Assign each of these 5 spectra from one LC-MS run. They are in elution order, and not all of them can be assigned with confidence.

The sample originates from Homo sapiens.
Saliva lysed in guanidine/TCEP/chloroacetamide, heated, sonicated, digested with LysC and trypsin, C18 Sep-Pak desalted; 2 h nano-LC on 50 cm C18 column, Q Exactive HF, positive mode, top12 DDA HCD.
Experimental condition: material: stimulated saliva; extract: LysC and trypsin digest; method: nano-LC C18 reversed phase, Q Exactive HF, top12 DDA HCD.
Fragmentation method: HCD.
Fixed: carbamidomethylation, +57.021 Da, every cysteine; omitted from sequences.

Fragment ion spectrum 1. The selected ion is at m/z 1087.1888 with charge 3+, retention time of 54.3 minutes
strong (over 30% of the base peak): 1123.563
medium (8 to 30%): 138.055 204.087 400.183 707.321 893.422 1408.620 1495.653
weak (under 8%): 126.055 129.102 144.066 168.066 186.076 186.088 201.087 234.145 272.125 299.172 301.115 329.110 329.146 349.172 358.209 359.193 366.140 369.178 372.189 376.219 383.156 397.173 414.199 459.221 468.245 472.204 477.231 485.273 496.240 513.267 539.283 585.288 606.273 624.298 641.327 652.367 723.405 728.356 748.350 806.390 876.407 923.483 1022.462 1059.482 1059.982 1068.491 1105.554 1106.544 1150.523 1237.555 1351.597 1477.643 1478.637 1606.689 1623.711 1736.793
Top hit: PREAKVQWKVDNALQSGNSQESVTEQDSK selected as M+1
Est. probability: 45%
Could also be: PREAKVQ(deam)WKVDNALQSGNSQESVTEQDSK, probability 20%; PREAKVQWKVDN(deam)ALQSGNSQESVTEQDSK, probability 20%
Ion assignments, assuming the first:
129.102,y1-H2O+
234.145,y2+
299.172,internal NAL
301.115,internal DNA
329.146,internal VDN
349.172,y3+
400.183,internal VDNA
414.199,internal DNAL
459.221,y4-H2O+
477.231,y4+
606.273,y5+
707.321,y6+
806.390,y7+
893.422,y8+
1022.462,y9+
1059.482,y20-H2O++
1059.982,y20-NH3++
1068.491,y20++
1150.523,y10+
1237.555,y11+
1351.597,y12+
1408.620,y13+
1477.643,y14-H2O+
1478.637,y14-NH3+
1495.653,y14+
1606.689,y15-NH3+
1623.711,y15+
1736.793,y16+

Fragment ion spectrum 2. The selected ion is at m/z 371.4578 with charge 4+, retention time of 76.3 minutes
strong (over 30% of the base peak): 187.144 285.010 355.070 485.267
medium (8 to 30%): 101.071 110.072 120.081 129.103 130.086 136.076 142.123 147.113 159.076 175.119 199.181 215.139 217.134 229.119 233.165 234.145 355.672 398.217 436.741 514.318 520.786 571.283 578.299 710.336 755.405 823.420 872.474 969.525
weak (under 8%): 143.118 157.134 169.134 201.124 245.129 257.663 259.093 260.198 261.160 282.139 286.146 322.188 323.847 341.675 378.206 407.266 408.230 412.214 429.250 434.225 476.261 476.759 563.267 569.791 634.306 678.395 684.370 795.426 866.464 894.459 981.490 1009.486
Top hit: TIIDAPGHRDFIK
Est. probability: 99%
Theoretical neutral mass: 1481.7991 Da
Order taken from the database: T1-I2, R9-D10
Ion assignments:
110.072,immonium H
120.081,immonium F
129.103,y1-H2O+
130.086,y1-NH3+
147.113,y1+
187.144,a2+
201.124,internal ID-CO
215.139,b2+
229.119,internal ID
233.165,internal FI-CO
260.198,y2+
261.160,internal FI
323.847,y8+++
407.266,y3+
408.230,y6++
436.741,y7++
476.261,y8-H2O++
476.759,y8-NH3++
485.267,y8++
520.786,y9++
563.267,internal PGHRD
569.791,y10-NH3++
578.299,y10++
678.395,y5+
710.336,internal PGHRDF
872.474,y7+
969.525,y8+

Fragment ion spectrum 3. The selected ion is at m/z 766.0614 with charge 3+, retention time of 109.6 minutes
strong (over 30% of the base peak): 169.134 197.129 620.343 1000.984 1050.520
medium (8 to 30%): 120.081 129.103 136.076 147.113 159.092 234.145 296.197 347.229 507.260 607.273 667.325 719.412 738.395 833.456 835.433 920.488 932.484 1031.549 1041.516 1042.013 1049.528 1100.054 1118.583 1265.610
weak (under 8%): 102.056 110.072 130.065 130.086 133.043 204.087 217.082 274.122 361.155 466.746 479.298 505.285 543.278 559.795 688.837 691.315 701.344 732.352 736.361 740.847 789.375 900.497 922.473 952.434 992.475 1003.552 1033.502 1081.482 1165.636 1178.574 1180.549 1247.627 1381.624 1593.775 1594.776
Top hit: PVVSYRETVSEESNVLCLSK
Est. probability: 90%
Theoretical neutral mass: 2295.1417 Da
Species: Homo sapiens
Order taken from the database: S4-R6, E7-T8
Ion assignments:
102.056,immonium E
129.103,y1-H2O+
130.086,y1-NH3+
133.043,immonium C(cam)
136.076,immonium Y
147.113,y1+
169.134,a2+
197.129,b2+
217.082,internal SE
234.145,y2+
274.122,internal LC
296.197,b3+
347.229,y3+
361.155,internal CLS
466.746,b8++
507.260,y4+
559.795,b10++
620.343,y5+
688.837,b12++
719.412,y6+
732.352,b13++
789.375,b14++
833.456,y7+
920.488,y8+
932.484,b8+
992.475,y17-NH3++
1000.984,y17++
1003.552,a9+
1031.549,b9+
1041.516,y18-H2O++
1042.013,y18-NH3++
1049.528,y9+
1050.520,y18++
1100.054,y19++
1118.583,b10+
1178.574,y10+
1247.627,b11+
1265.610,y11+
1594.776,y14+

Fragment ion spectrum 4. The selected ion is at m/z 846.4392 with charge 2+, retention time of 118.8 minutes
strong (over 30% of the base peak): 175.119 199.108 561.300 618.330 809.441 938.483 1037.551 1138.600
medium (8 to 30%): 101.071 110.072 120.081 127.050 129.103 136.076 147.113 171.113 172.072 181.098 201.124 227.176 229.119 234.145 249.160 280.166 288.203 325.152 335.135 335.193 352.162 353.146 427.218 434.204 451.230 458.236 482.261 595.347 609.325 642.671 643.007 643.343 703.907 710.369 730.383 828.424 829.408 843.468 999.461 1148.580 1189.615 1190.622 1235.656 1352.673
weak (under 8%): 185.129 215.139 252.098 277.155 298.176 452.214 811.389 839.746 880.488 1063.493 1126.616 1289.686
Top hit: (ac)-SRGNPTVEVDLFTSK
Est. probability: 99%
Theoretical neutral mass: 1690.8526 Da
Species: Homo sapiens
Order taken from the database: S1-N4
Ion assignments:
120.081,immonium F
129.103,y1-H2O+
147.113,y1+
171.113,internal PT-CO
172.072,internal GN
181.098,internal PT-H2O
199.108,internal PT
201.124,internal TV
229.119,internal VE
234.145,y2+
280.166,internal PTV-H2O
298.176,internal PTV
335.193,y3+
427.218,internal PTVE
482.261,y4+
595.347,y5+
609.325,y11-H2O++
618.330,y11++
710.369,y6+
809.441,y7+
938.483,y8+
1037.551,y9+
1138.600,y10+
1235.656,y11+

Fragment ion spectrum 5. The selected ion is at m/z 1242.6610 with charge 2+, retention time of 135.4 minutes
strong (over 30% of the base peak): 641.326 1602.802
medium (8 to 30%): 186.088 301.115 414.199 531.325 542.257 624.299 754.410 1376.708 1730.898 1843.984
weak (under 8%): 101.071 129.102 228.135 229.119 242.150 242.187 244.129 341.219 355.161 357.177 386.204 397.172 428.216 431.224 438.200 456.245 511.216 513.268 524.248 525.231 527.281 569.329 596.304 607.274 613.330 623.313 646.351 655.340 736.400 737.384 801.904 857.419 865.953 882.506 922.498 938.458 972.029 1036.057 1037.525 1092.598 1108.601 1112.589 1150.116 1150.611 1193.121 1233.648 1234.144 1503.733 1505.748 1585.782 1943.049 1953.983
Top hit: NADLQVLKPEPELVYEDLRGSV
Est. probability: 99%
Theoretical neutral mass: 2483.2908 Da
Species: Homo sapiens
Order taken from the database: N1-A2, P11-E12, Y15-E16, L18-V22
Ion assignments:
101.071,immonium Q
186.088,b2+
228.135,internal QV
229.119,internal DL
242.150,internal LQ
242.187,internal LK
244.129,y3-H2O+
301.115,b3+
341.219,internal LQV
357.177,internal DLQ
386.204,a4+
397.172,b4-NH3+
414.199,b4+
428.216,internal ADLQ
456.245,internal DLQV
524.248,b5-H2O+
525.231,b5-NH3+
531.325,y5+
542.257,b5+
613.330,a6+
623.313,b6-H2O+
624.299,b6-NH3+
641.326,b6+
646.351,y6+
736.400,b7-H2O+
737.384,b7-NH3+
754.410,b7+
801.904,y14++
865.953,y15++
882.506,b8+
922.498,y16++
938.458,y8+
972.029,y17++
1036.057,y18++
1037.525,y9+
1092.598,y19++
1108.601,b10+
1150.116,y20++
1150.611,y10+
1233.648,prec-H2O++
1234.144,prec-NH3++
1376.708,y12+
1505.748,y13+
1585.782,y14-NH3+
1602.802,y14+
1730.898,y15+
1843.984,y16+
1943.049,y17+
1953.983,b17+